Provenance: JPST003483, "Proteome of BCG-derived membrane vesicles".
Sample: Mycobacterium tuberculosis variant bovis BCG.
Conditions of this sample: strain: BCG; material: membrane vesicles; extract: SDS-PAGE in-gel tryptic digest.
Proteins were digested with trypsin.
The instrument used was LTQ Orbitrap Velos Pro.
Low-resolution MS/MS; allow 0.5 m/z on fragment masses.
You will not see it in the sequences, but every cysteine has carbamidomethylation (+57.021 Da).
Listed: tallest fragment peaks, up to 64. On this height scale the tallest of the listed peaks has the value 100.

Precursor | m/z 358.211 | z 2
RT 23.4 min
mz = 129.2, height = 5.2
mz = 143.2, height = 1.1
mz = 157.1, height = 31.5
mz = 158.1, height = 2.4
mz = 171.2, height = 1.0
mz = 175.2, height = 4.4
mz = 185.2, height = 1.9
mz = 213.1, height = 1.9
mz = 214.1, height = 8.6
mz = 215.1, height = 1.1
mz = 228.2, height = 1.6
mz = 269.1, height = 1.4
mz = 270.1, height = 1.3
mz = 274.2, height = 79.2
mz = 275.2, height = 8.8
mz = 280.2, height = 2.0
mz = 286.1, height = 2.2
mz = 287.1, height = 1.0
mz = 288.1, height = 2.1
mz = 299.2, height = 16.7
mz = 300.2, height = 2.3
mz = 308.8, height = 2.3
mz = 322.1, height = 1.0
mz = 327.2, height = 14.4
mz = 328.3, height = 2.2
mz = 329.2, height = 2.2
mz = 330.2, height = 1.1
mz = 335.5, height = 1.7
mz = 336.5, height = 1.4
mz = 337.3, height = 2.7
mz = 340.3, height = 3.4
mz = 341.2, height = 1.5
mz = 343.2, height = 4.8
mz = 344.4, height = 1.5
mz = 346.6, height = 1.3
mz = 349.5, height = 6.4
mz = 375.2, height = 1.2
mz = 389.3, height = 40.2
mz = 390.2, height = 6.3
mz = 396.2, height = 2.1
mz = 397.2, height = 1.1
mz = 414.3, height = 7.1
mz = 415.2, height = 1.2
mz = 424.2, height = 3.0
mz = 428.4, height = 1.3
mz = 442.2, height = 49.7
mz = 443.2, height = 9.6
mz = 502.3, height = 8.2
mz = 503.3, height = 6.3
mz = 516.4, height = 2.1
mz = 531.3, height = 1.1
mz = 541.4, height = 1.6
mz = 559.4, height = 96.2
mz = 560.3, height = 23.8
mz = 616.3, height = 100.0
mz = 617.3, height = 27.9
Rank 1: VGGLDVR (confidence 0.99)
Mods: none
Share of listed intensity explained: 87%
Protein: ABC transporter ATP-binding/permease protein Rv1747 (Rv1747, O65934)
Protein positions: 316-322
Protein's organism: Mycobacterium tuberculosis
Fragment ions:
mz,ion
175.2,y1 +R
274.2,y2 +V
389.3,y3 +D
502.3,y4 +L
559.4,y5 +G
280.2,y5^2+
616.3,y6 +G
308.8,y6^2+
157.1,b2 +VG
214.1,b3 +G
327.2,b4 +L
442.2,b5 +D
424.2,b5-H2O
129.2,a2
299.2,a4
414.3,a5
390.2,y3 iso1
443.2,b5 iso1
560.3,y5 iso1
617.3,y6 iso1